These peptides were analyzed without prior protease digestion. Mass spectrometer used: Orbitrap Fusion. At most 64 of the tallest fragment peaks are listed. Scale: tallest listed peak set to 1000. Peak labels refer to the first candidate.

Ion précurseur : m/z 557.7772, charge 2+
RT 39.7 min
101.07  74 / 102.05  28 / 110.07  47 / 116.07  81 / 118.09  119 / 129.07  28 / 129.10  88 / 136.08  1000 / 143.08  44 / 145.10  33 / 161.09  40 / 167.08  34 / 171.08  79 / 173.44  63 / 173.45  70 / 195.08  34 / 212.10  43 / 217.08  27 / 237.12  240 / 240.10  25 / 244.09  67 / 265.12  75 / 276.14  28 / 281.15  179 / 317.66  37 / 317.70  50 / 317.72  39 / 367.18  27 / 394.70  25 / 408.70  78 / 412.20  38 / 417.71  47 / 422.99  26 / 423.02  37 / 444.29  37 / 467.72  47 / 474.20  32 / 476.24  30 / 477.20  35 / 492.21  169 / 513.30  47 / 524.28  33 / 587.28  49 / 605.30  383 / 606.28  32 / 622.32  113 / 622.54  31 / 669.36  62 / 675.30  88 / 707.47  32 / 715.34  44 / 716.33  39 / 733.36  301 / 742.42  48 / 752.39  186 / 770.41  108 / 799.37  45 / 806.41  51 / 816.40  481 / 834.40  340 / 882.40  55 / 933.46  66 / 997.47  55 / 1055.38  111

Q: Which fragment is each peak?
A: 118.09 -> y1 +V; 281.15 -> y2 +Y; 276.14 -> b2 +KM(ox); 492.21 -> b4 +SE; 605.30 -> b5 +L; 733.36 -> b6 +Q; 367.18 -> b6(2+); 834.40 -> b7 +T; 417.71 -> b7(2+); 997.47 -> b8 +Y; 474.20 -> b4-H2O; 587.28 -> b5-H2O; 669.36 -> b6-CH4SO; 715.34 -> b6-H2O; 716.33 -> b6-NH3; 770.41 -> b7-CH4SO; 816.40 -> b7-H2O; 408.70 -> b7-H2O(2+); 933.46 -> b8-CH4SO; 806.41 -> a7; 217.08 -> SE internal; 237.12 -> TY-CO internal; 265.12 -> TY internal; 477.20 -> M(ox)SEL internal; 101.07 -> immonium Q; 102.05 -> immonium E; 136.08 -> immonium Y

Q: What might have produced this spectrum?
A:
  KM(ox)SELQTYV [secure, 99%]

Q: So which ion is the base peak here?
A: That peak, m/z 136.08, is immonium Y: the immonium ion of tyrosine.

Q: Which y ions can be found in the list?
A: y1 and y2.

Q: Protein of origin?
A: Centromere protein F (CENPF, P49454), residues 1431 to 1439.